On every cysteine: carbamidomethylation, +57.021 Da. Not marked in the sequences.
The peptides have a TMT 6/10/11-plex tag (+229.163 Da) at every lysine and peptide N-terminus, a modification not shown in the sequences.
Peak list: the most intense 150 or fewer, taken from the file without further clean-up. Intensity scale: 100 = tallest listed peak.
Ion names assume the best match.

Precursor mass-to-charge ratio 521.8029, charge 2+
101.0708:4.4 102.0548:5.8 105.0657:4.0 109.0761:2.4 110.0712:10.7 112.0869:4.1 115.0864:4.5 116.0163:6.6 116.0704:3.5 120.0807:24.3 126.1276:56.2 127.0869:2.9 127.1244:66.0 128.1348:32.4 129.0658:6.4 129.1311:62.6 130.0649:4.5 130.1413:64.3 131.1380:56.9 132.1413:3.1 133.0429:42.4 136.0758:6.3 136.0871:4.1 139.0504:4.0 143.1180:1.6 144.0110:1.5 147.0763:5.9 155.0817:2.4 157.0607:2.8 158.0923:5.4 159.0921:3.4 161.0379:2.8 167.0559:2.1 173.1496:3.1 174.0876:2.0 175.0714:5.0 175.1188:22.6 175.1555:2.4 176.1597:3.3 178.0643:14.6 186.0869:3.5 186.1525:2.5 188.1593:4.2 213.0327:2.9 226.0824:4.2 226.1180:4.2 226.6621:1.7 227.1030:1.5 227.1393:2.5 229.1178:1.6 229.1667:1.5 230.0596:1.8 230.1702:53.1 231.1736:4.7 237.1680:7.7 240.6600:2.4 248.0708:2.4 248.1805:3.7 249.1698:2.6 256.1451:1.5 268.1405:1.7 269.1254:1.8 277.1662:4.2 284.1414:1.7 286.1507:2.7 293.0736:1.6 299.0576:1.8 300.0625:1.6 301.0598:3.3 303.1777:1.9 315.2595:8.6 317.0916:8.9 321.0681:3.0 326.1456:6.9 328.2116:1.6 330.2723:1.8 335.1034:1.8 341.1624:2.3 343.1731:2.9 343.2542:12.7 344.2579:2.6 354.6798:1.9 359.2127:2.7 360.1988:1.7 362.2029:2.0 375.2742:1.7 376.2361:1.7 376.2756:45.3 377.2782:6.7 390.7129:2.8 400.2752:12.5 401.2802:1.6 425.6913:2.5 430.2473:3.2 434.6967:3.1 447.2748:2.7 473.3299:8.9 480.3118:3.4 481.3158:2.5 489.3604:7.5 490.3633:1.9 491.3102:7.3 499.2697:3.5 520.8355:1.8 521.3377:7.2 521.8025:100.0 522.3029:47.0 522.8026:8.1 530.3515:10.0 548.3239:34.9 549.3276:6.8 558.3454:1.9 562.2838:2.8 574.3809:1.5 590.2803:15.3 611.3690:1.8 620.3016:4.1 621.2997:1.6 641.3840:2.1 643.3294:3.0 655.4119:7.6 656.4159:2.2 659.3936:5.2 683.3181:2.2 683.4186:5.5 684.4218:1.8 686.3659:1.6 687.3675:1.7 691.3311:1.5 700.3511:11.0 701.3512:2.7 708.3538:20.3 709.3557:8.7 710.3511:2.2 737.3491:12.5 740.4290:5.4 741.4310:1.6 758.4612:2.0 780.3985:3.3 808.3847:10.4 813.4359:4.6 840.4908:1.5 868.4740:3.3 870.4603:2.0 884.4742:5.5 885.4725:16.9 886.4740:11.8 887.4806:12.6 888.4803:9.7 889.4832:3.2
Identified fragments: {"175.12": "y1", "303.18": "y2", "360.20": "y3", "643.33": "y5", "700.35": "y6", "343.25": "b1", "400.28": "b2", "740.43": "b5", "158.09": "y1-17", "286.15": "y2-17", "343.17": "y3-17", "315.26": "a1", "521.80": "p(2+)", "101.07": "imm(Q)", "112.09": "imm(R-17)", "159.09": "imm(W)", "230.17": "tag ion", "126.13": "reporter ion", "127.12": "reporter ion", "128.13": "reporter ion", "129.13": "reporter ion", "130.14": "reporter ion", "131.14": "reporter ion", "132.14": "reporter ion 13C", "231.17": "tag ion 13C", "344.26": "b1 13C", "401.28": "b2 13C", "522.30": "p(2+) 13C", "522.80": "p(2+) 13C2", "701.35": "y6 13C", "741.43": "b5 13C"}
Suggested sequence: LGPWGQR
ID confidence: 0.55
Next best: -
Neutral mass: 1041.591 Da

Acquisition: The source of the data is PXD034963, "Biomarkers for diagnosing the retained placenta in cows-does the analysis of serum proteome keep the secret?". The sample derives from Bos taurus. Recorded for this sample: material: serum; time: 12-24 h after calving; mixed groups: retained placenta and physiologic puerperium samples plus pooled internal standard. The proteins were cleaved with trypsin. MS/MS acquired on Q Exactive.